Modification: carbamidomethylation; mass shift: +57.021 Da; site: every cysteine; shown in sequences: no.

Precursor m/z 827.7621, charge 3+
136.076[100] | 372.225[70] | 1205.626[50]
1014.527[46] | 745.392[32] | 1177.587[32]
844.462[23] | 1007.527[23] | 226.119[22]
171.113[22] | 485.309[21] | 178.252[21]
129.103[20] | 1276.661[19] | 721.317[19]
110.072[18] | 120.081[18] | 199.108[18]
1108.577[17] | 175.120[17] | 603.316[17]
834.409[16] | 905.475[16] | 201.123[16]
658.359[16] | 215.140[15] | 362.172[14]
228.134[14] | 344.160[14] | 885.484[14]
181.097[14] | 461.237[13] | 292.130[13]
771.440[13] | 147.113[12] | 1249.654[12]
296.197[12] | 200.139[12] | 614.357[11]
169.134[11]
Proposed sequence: KTWEILNEYVPTYVMELPQK 0.99
Modifications: none
Calculated monoisotopic mass: 2480.2661 Da
Precursor error: -0.7 ppm
Share of listed intensity explained: 77%
Bonds covered: 14 of 19
Measured neutral mass: 2480.264 Da
Order not shown by the fragments: K1-I5, P18-Q19
Matched peaks:
y1-H2O: 129.10
immonium Y: 136.08
y1: 147.11
int PT-CO: 171.11
int PT-H2O: 181.10
int PT: 199.11
int LN-CO: 200.14
int PQ: 226.12
int LN: 228.13
int PTY-H2O: 344.16
int PTY: 362.17
y3: 372.23
int YVPT: 461.24
y4: 485.31
y10^2: 603.32
y5: 614.36
b5: 658.36
y6: 745.39
b6: 771.44
y7: 844.46
b7: 885.48
y8: 1007.53
b8: 1014.53
y9: 1108.58
b9: 1177.59
y10: 1205.63
b10: 1276.66

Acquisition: The sample under study is from Moorella thermoacetica ATCC 39073. Sample conditions: strain: ATCC 39073. Cleavage enzyme: trypsin. Run on Orbitrap Fusion Lumos, fragmented with HCD.